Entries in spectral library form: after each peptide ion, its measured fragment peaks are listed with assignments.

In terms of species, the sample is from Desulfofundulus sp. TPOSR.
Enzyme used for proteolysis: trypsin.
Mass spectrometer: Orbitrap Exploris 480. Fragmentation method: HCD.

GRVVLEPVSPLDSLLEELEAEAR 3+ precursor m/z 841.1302
102.056 13 imm E
175.120 19 y1
243.135 15 internal LE
246.158 21 y2
284.162 12 internal PVS
326.174 30 internal EPV
375.198 17 y3
395.195 18
413.207 22 internal EPVS
446.241 28 y4
460.277 12 b9-H2O^2
525.354 14 b5
575.281 54 y5
609.331 17 internal PVSPLD
654.397 70 b6
666.373 14 b13-H2O^2
675.376 29 b13^2
675.887 15
688.367 37 y6
817.409 51 y7
822.524 17 a8
830.460 64
850.533 41 b8
851.525 19
909.563 12 a9
917.504 15 b17^2
919.542 21 b9-H2O
937.556 79 b9
946.455 100 y8
959.505 23
1059.541 94 y9
1072.579 13
1139.623 14
1172.637 13 y10
1248.587 12
1259.657 15 y11
1260.644 12
1262.697 14
1331.720 17 b13-H2O
1374.679 17 y12
Reliability: good, 90%